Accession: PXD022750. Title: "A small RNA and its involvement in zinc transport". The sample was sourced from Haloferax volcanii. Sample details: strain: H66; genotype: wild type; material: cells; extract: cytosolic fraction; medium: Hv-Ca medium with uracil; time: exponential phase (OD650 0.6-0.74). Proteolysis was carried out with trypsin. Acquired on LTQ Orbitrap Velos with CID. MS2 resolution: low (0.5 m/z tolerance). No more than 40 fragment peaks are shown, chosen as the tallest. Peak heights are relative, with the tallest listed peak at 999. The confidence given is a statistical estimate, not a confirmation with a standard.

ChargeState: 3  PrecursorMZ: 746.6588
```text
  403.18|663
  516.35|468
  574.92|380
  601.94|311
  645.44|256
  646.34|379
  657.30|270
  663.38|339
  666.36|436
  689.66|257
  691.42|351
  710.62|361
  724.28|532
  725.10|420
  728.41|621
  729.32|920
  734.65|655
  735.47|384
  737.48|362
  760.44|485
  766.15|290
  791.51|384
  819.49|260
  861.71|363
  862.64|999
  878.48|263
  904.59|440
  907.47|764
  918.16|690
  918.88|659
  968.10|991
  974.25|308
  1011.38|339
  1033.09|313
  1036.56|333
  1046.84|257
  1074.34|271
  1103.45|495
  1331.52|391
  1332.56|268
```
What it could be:
1. GADGDVGSDEAEVEFDELVER 90%
Cleavages seen: 9 of 20
Protein: Cobaltochelatase subunit CobN (cobN, A0A8T5CIJ4)
Position in protein: 661-681
Taxon: Haloferax volcanii
Precursor neutral mass: 2236.955 Da
Annotation:
y3 403.18
y4 516.35
b13++ 601.94
y5 645.44
b14-H2O++ 657.30
b14++ 666.36
y6 760.44
y15++ 862.64
y7 907.47
b19++ 968.10
y8 1036.56
y19-H2O++ or y19-NH3++ 1046.84
b12 1103.45
b14 1331.52
b14 M+1 1332.56